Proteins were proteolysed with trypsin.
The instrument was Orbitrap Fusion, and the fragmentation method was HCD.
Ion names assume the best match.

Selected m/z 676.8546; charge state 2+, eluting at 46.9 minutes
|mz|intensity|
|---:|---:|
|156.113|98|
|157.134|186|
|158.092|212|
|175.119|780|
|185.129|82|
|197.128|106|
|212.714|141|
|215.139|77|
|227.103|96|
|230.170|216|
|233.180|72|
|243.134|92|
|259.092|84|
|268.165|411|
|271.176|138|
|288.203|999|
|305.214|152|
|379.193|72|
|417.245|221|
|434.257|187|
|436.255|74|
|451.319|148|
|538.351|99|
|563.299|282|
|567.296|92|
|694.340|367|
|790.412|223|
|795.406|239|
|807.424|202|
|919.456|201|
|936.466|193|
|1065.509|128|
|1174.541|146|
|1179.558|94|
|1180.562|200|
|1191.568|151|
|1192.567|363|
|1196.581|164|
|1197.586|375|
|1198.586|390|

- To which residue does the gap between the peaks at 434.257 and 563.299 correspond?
  The match is glutamate (E): gap 129.042, residue mass 129.043.

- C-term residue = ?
  Arginine (R)

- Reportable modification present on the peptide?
  Yes, as follows: a TMTpro tag on the N-terminus.

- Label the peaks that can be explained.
  175.12 y1 +R, 288.20 y2 +I, 417.25 y3 +E, 790.41 y6 +MLE, 919.46 y7 +E, 434.26 b1 +(+304.21)-E, 563.30 b2 +E, 694.34 b3 +M, 807.42 b4 +L, 936.47 b5 +E, 1065.51 b6 +E, 158.09 y1-NH3, 271.18 y2-NH3, 215.14 internal LE-CO, 243.13 internal LE, 259.09 internal EE, 305.21 cleaved tag

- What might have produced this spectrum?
  (+304.21)-EEMLEEIR
Est. probability: 99%